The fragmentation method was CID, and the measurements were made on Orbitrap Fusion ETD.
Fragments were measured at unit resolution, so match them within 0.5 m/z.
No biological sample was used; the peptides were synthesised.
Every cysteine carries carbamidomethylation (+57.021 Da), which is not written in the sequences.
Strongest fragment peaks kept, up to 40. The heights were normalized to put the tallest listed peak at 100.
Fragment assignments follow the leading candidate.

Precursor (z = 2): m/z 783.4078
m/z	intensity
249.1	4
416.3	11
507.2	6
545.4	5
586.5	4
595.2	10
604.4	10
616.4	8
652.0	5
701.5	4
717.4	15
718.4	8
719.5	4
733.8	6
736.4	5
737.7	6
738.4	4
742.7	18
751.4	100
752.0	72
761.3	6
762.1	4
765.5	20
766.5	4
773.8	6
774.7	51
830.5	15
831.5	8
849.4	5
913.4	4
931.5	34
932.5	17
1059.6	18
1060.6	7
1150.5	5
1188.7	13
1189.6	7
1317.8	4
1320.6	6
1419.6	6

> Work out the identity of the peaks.
m/z 416.3: y4
m/z 545.4: y5
m/z 616.4: y6
m/z 717.4: y7
m/z 830.5: y8
m/z 931.5: y9
m/z 1059.6: y10
m/z 1188.7: y11
m/z 1317.8: y12
m/z 249.1: b2
m/z 507.2: b4
m/z 736.4: b6
m/z 849.4: b7
m/z 1150.5: b10
m/z 604.4: b11^2
m/z 1320.6: b12
m/z 1419.6: b13
m/z 913.4: y9-18
m/z 595.2: y11^2 or b11-18^2
m/z 774.7: precursor-18^2
m/z 718.4: y7 iso1
m/z 1060.6: y10 iso1

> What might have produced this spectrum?
M(+15.99)TEEKTLTAEGLVK (prob. 0.99)

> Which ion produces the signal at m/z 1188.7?
m/z 1188.7: y11, the last 11 residues (EKTLTAEGLVK), charge 1+.

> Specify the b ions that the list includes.
b2, b4, b6, b7, b10, b11, b12 and b13.

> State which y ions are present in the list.
y4, y5, y6, y7, y8, y9, y10, y11 and y12.